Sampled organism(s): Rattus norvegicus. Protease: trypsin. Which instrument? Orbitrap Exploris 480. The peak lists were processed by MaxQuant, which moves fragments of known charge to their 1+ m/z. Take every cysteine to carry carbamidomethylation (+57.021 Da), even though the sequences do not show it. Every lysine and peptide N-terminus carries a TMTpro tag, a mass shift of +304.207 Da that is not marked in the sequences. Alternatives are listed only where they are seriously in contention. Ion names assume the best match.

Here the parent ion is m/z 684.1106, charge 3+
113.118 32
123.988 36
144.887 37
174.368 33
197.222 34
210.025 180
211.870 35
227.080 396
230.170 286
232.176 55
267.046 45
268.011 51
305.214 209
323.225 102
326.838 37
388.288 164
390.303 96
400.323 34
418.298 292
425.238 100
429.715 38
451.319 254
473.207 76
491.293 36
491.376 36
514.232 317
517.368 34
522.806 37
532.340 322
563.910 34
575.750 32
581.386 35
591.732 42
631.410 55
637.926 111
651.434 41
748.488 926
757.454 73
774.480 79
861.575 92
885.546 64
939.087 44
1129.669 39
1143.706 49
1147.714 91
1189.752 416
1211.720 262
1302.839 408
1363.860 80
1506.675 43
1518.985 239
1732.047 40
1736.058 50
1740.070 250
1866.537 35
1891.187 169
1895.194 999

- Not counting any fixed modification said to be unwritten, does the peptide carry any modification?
  No, none.

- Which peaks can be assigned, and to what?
  451.319,y1 +K
651.434,y3 +SL
748.488,y4 +P
861.575,y5 +L
1518.985,y8 +PQK
418.298,b1 +I
532.340,b2 +N
757.454,b4 +PQ
1189.752,b5 +K
1302.839,b6 +L
390.303,a1
305.214,intact tag

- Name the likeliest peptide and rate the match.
  - INPQKLPSLK, probability 99%

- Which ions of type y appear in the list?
  y1, y3, y4, y5 and y8.

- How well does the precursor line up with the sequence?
  By calculation the m/z is 684.1117, which means an error of -1.6 ppm.

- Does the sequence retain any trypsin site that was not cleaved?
  1; cleavage was missed after K5.